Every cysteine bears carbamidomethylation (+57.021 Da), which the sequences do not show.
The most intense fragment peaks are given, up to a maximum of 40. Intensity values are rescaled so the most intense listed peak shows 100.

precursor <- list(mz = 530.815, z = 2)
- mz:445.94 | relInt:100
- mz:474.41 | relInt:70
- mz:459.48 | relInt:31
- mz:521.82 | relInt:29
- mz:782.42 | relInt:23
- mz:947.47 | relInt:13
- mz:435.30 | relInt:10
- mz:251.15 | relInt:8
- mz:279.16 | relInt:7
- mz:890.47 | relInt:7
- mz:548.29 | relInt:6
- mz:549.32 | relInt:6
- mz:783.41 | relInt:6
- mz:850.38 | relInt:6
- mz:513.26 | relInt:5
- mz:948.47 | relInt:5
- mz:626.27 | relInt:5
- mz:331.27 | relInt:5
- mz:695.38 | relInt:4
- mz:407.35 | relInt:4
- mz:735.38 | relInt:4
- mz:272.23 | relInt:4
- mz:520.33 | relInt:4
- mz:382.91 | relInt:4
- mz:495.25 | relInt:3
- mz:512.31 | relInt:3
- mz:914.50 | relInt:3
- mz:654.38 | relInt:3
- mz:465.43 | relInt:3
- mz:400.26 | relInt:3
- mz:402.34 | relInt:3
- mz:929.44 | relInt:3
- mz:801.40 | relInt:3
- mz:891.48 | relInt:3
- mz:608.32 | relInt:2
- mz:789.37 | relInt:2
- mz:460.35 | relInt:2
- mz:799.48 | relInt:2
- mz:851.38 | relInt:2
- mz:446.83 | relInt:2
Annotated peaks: 407.35 [y3] | 445.94 [y7++] | 474.41 [y8++] | 513.26 [a5] | 520.33 [y4] | 521.82 [prec-H2O++] | 654.38 [b6] | 801.40 [b7] | 890.47 [y7] | 891.48 [y7 isotope] | 914.50 [b8] | 947.47 [y8] | 948.47 [y8 isotope]
Top candidate: IGPCLLFLK (0.99)
Elemental formula: C51H85N11O11S | Theoretical neutral mass: 1059.6151 Da | Backbone bonds with an ion: 6 of 8

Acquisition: The sample comes from Magallana gigas. The sample: material: gill mitochondria; extract: phosphoprotein-enriched mitochondrial proteins. Peptides were produced with trypsin as the protease. The fragment scans are low resolution (about ±0.5 m/z).